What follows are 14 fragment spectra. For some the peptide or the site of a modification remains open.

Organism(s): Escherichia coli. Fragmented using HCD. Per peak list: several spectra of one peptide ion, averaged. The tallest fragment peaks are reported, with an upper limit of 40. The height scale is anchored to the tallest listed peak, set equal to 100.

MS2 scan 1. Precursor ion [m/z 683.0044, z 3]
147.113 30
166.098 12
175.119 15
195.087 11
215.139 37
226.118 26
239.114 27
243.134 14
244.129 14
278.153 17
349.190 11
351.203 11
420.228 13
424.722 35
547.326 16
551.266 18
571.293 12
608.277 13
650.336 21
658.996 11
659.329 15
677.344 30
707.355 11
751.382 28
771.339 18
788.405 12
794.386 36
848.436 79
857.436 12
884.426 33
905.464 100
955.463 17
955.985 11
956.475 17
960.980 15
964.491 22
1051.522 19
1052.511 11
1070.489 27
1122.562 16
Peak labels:
mz,ion
848.436,y8
424.722,y8++
147.113,y1
751.382,y7
650.336,y6
551.266,y5
278.153,y2
659.329,y18+++
420.228,y4
571.293,int. PTVMAA
788.405,y14++
349.190,y3
Proposed peptide: AN(+0.98)GLN(+0.98)HYLADKPTVMAAMK
Match confidence: 0.99
Other possibilities: none found
Intensity explained: 33% | Protein match: 7-cyano-7-deazaguanine synthase (queC, P77756) | Protein positions: 207-225

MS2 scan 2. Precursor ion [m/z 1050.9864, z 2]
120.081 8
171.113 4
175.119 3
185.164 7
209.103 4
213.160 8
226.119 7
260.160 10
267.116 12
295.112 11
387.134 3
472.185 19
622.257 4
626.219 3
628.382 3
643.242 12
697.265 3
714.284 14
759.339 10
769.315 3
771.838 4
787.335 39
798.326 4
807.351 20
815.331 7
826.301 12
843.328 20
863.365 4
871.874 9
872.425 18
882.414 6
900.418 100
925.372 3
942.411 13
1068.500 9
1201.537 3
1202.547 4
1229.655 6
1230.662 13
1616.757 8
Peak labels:
mz,ion
900.418,b9
787.335,b8
807.351,b17++
472.185,int. PAGMD
872.425,a9
759.339,a8
260.160,y3
871.874,b18++
1068.500,b11
120.081,immonium F
213.160,int. VI
226.119,int. PAG
185.164,int. VI-CO
882.414,b9-H2O
209.103,b2
171.113,int. IG
622.257,b7-H2O
863.365,b18-NH3++
771.838,b16++
1202.547,y13 isotope
769.315,b8-H2O
1201.537,y13
Proposed peptide: AHEGSTGFIPAGMDGNAEVIGA
Match confidence: 0.90
Other possibilities: none found
Intensity explained: 66% | Protein match: Phosphopentomutase (deoB, P0A6K6) | Protein positions: 64-85

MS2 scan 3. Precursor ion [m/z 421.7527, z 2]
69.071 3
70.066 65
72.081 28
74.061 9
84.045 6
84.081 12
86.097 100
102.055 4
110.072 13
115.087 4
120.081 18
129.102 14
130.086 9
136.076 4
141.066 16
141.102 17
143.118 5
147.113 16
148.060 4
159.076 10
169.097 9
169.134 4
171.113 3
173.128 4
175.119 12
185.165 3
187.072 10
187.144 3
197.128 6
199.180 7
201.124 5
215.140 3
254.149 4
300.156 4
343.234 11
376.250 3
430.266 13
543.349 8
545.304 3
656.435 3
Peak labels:
mz,ion
86.097,immonium L/I
70.066,immonium P
72.081,immonium V
147.113,y1
129.102,y1-H2O
430.266,y4
84.081,immonium K-NH3
343.234,y3
159.076,a2
187.072,b2
130.086,y1-NH3
543.349,y5
197.128,int. PV
201.124,int. LS
169.134,int. PV-CO
300.156,b3
173.128,int. LS-CO
656.435,y6
Proposed peptide: ADILSPVK
Match confidence: 0.99
Other possibilities: none found
Intensity explained: 68% | Protein match: Autoinducer-2 kinase (lsrK, P77432) | Protein positions: 215-222

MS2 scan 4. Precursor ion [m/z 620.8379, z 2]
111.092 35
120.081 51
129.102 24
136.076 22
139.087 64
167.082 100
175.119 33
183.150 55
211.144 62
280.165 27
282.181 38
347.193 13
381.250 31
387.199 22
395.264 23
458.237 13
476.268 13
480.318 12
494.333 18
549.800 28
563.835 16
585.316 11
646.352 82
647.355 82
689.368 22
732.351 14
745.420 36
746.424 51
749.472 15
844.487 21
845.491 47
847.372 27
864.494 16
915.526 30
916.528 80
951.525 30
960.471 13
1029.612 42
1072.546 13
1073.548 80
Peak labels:
mz,ion
120.081,immonium F
175.119,y1
951.525,y8
549.800,y9++
864.494,y7
749.472,y6
476.268,y8++
585.316,y10++
Proposed peptide: AAFSDFSKLVR
Match confidence: 0.90
Other possibilities: none found
Intensity explained: 14% | Protein match: Outer membrane protein assembly factor BamD (bamD, P0AC02) | Protein positions: 142-152

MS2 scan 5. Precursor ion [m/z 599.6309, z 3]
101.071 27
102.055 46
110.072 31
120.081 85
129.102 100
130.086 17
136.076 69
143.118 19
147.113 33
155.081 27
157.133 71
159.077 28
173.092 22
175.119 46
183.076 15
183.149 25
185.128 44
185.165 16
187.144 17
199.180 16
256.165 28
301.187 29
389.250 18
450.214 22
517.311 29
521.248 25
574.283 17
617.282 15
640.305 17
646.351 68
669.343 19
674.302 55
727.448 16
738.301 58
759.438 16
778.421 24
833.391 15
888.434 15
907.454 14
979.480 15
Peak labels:
mz,ion
157.133,a2
136.076,immonium Y
738.301,y7
674.302,y7-CH4SO
175.119,y1
185.128,b2
256.165,b3
101.071,immonium Q
521.248,y5
450.214,y4
617.282,y6-CH4SO
888.434,y9-CH4SO
Proposed peptide: AIAVQAYQTLGC(+57.02)AGM(+15.99)AR
Match confidence: 0.90
Other possibilities: none found
Intensity explained: 37% | Protein match: D-alanine--D-alanine ligase A (ddlA, P0A6J8) | Protein positions: 284-300

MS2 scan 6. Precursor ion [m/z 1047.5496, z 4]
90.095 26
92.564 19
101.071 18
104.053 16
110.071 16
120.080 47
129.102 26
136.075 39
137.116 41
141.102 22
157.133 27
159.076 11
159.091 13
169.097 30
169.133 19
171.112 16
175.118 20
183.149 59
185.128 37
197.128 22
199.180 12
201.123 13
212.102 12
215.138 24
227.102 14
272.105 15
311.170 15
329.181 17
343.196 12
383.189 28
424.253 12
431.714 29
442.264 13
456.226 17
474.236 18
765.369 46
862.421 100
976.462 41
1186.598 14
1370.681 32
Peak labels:
mz,ion
862.421,y8
120.080,immonium F
765.369,y7
976.462,y9
185.128,b2
1370.681,y13
431.714,y8++
383.189,y7++
157.133,a2
215.138,int. TI
197.128,int. VP
175.118,y1
169.133,int. VP-CO
101.071,immonium Q
474.236,b5
456.226,b5-H2O
104.053,immonium M
171.112,int. AV
1186.598,y11
343.196,int. TIQ
212.102,int. NP
159.076,int. SA
Proposed peptide: ALMSAVPIPDPDLEKN(+0.98)KTIQLLEGELPSPINPPSGCVFR
Match confidence: 0.60
Other possibilities: anything else, probability 0.40

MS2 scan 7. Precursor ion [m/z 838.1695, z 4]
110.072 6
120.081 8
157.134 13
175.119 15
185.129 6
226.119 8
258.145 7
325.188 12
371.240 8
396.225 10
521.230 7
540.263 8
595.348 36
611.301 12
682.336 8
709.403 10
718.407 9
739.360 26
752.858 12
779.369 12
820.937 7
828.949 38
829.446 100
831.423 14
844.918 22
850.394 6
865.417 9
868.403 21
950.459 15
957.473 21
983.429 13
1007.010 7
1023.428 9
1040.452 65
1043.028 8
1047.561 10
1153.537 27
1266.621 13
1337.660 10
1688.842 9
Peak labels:
mz,ion
1040.452,y10
1153.537,y11
739.360,y7
844.918,b15++
957.473,b17++
868.403,y8
175.119,y1
831.423,y16++
1266.621,y12
983.429,y9
157.134,a2
752.858,b13++
779.369,b14-H2O++
325.188,int. PQV
611.301,y5
1337.660,y13
396.225,int. PQVA
1688.842,b15
1023.428,y10-NH3
120.081,immonium F
540.263,y4
226.119,int. PQ
682.336,y6
1007.010,b18++
258.145,int. EK
110.072,immonium H
850.394,y8-H2O
185.129,b2
Proposed peptide: AIFNDEEKFSVHSALPQVALLGDEGAANHNR
Match confidence: 0.99
Other possibilities: none found
Intensity explained: 61% | Protein match: N-succinylarginine dihydrolase (astB, P76216) | Protein positions: 151-181

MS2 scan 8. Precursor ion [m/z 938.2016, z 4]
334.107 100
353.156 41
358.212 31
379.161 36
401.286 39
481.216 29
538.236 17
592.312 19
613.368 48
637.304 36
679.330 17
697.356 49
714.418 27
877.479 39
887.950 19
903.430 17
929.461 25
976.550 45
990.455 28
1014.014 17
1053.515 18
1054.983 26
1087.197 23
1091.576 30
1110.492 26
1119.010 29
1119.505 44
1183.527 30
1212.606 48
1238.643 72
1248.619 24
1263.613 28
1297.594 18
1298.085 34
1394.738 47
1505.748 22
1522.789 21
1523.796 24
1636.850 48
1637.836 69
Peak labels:
mz,ion
1119.505,y18++ isotope
1298.085,y21++ isotope
1183.527,y19++
1119.010,y18++
990.455,y16++
1110.492,y18-NH3++
1054.983,y17++
1297.594,y21++
679.330,y6
Proposed peptide: AEAIQALLKSMDLEQEC(+57.02)EQLREELNETNSETK
Match confidence: 0.60
Other possibilities: anything else, probability 0.40

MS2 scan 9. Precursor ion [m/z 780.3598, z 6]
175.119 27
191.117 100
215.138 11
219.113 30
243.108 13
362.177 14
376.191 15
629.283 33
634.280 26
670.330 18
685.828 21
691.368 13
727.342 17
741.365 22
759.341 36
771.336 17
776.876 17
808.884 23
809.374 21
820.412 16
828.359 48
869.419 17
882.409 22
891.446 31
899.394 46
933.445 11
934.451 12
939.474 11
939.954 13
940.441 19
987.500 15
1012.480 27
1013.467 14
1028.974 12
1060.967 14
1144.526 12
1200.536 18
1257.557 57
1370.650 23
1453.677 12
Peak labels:
mz,ion
191.117,int. AF-CO
1257.557,y13
828.359,y8
899.394,y9
759.341,y15++
629.283,y13++
219.113,int. AF
175.119,y1
1012.480,y10
634.280,y6
1370.650,y14
808.884,y16++
882.409,y17++
685.828,y14++
809.374,y16++ isotope
1200.536,y12
776.876,y16-CH4SO++
771.336,y7
727.342,y15-CH4SO++
376.191,y4
1013.467,y10 isotope
1060.967,y22++
362.177,int. DFV
243.108,int. GGGA
1028.974,y22-CH4SO++
1453.677,y30++
Proposed peptide: ADAAHGLGGMIVSDGGC(+57.02)TTPGDVAKAFGGGADFVM(+15.99)LGGMLAGHEESGGR
Match confidence: 0.85
Other possibilities: anything else, probability 0.15
Intensity explained: 76% | Protein match: GMP reductase (guaC, P60560) | Protein positions: 206-254

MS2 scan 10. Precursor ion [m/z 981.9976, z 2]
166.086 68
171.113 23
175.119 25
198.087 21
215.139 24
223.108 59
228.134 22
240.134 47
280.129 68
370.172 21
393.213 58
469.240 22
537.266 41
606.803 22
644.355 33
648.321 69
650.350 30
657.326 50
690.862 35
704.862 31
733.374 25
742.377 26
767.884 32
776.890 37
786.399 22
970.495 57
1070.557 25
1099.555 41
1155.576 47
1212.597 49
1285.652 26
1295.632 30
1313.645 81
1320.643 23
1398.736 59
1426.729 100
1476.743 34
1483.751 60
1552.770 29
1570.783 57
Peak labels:
mz,ion
1426.729,b16
1313.645,b15
648.321,b15-H2O++
166.086,y1
280.129,y3
1483.751,b17
1398.736,a16
223.108,y2
393.213,y4
970.495,b10
1570.783,b18
657.326,b15++
1212.597,b14
1155.576,b13
537.266,y6
776.890,b18-H2O++
1476.743,y16
704.862,b16-H2O++
1295.632,b15-H2O
650.350,y7
1552.770,b18-H2O
742.377,b17++
1285.652,a15
215.139,int. TL
171.113,int. LG
1320.643,y15
469.240,b6-H2O
228.134,int. LGG
606.803,b14++
198.087,b3-H2O
370.172,b5-H2O
Proposed peptide: AGSATVRPTEGAGGTLGSLGGF
Match confidence: 0.99
Other possibilities: none found
Intensity explained: 83% | Protein match: Outer membrane protein W (ompW, P0A915) | Protein positions: 31-52

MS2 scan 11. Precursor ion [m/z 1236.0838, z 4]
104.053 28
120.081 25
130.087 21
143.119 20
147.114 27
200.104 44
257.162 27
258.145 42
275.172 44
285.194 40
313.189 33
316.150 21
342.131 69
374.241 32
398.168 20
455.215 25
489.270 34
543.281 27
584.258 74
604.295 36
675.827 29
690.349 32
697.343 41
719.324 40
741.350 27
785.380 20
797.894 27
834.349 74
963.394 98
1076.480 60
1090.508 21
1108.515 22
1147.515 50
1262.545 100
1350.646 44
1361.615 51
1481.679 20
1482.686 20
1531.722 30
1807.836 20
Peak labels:
mz,ion
1262.545,y11
963.394,y8
584.258,int. PEDLE
834.349,y7
342.131,int. PED
1076.480,y9
1361.615,y12
1147.515,y10
1350.646,b13
275.172,y2
200.104,b3
258.145,y2-NH3
697.343,int. PEDLEI
719.324,y6
285.194,a4
604.295,y5
489.270,y4
313.189,b4
374.241,y3
690.349,b7
1531.722,y14
104.053,immonium M
543.281,b6
147.114,y1
257.162,y2-H2O
455.215,int. PEDL
120.081,immonium F
1108.515,b11
130.087,y1-NH3
1090.508,b11-H2O
316.150,int. SEV
1482.686,b14 isotope
1481.679,b14
1807.836,y16
Proposed peptide: AAGITEFSTTELEMIAQSEVELSPEDLEIFEGLVDALEDDDDVQK
Match confidence: 0.90
Other possibilities: none found
Intensity explained: 91% | Protein match: Probable transcriptional regulatory protein YeeN (yeeN, P0A8A2) | Protein positions: 186-230

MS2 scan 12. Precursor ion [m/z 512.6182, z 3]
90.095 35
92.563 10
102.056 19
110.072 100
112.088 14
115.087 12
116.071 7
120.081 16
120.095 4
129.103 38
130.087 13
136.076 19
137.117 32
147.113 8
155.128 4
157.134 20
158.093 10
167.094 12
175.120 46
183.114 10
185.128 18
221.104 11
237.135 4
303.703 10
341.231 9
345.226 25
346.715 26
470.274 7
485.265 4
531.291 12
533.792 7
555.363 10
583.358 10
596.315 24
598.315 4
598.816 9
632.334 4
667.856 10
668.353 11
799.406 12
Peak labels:
mz,ion
110.072,immonium H
175.120,y1
345.226,y3
596.315,b10++
157.134,a2
102.056,immonium E
185.128,b2
112.088,immonium R-NH3
531.291,y5
799.406,y7-NH3
668.353,y11-NH3++ isotope
158.093,y1-NH3
583.358,b5
555.363,a5
667.856,y11-NH3++
341.231,b3
470.274,b4
533.792,y9++
598.315,y10++
Proposed peptide: ALREIHERADAVR
Match confidence: 0.99
Other possibilities: none found
Intensity explained: 56% | Protein match: FKBP-type 22 kDa peptidyl-prolyl cis-trans isomerase (fklB, P0A9L3) | Protein positions: 61-73

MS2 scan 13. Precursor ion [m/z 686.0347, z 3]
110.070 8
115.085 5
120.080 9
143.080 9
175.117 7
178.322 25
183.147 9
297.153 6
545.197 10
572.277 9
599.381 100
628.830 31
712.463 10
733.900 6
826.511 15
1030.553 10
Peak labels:
mz,ion
599.381,y5
628.830,y11++
826.511,y7
545.197,int. PEGM(+15.99)N
712.463,y6
1030.553,y9
572.277,b6-H2O
143.080,b2
120.080,immonium F
175.117,y1
297.153,b4-H2O
733.900,y13++
115.085,a2
Proposed peptide: AAATQFPLPEGM(+15.99)NLPLTLR
Match confidence: 0.90
Other possibilities: none found
Intensity explained: 84% | Protein match: Protein TraC (traC, P18004) | Protein positions: 138-156

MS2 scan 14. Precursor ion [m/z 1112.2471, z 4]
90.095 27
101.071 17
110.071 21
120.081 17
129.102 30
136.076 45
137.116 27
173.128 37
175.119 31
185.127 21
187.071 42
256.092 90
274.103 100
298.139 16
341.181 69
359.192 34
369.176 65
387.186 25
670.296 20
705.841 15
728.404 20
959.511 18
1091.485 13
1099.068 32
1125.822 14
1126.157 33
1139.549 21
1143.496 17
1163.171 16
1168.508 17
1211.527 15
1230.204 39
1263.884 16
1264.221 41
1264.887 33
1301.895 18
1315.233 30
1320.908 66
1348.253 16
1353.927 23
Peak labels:
mz,ion
274.103,b3
256.092,b3-H2O
1320.908,y34+++
369.176,b4-H2O
136.076,immonium Y
187.071,b2
1264.221,y32+++ isotope
1230.204,y31+++
359.192,a4
1126.157,y28+++ isotope
175.119,y1
387.186,b4
1353.927,y35+++
1139.549,y9
670.296,y5
1301.895,y33+++
101.071,immonium Q
1168.508,y29+++
1263.884,y32+++
705.841,y11++
1125.822,y28+++
1091.485,y27+++
Proposed peptide: ADSIVGNTGQQCSAQEISRSEYTNYTCERDLQVEQYCTR
Match confidence: 0.90
Other possibilities: none found
Intensity explained: 63% | Protein match: Mating pair stabilization protein TraN (traN, P24082) | Protein positions: 121-159